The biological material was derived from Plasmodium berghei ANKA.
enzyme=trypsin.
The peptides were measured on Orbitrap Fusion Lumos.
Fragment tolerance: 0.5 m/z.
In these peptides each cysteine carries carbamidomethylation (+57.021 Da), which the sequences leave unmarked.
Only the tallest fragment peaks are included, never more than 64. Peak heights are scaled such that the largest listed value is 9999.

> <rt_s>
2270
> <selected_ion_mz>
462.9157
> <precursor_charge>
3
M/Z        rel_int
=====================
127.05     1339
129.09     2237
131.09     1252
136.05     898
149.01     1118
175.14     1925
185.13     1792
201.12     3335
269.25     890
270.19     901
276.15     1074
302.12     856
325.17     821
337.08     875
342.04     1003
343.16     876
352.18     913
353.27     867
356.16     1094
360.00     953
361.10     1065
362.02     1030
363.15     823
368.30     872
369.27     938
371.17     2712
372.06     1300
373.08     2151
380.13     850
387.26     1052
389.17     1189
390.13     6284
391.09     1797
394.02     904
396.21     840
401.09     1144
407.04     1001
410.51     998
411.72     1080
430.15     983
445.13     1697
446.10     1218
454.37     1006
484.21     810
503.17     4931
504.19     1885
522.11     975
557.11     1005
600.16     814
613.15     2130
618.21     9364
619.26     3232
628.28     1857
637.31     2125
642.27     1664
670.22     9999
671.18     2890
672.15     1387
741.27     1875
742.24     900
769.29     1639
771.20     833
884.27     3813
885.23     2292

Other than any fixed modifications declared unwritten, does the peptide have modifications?
No, none to report.

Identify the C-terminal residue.
Arginine, symbol R.

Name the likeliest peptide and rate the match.
LVRDEGVDINTR [very high]

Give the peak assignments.
670.22 [b6], 618.21 [y5], 390.13 [y3], 503.17 [y4], 884.27 [b8], 619.26 [y5 isotope], 671.18 [b6 isotope], 885.23 [b8 isotope], 373.08 [y3-NH3], 613.15 [b5], 637.31 [y11(2+)], 175.14 [y1], 504.19 [y4 isotope], 391.09 [y3 isotope], 185.13 [b3(2+) or a2], 769.29 [b7], 276.15 [y2], 600.16 [y5-H2O], 484.21 [b4]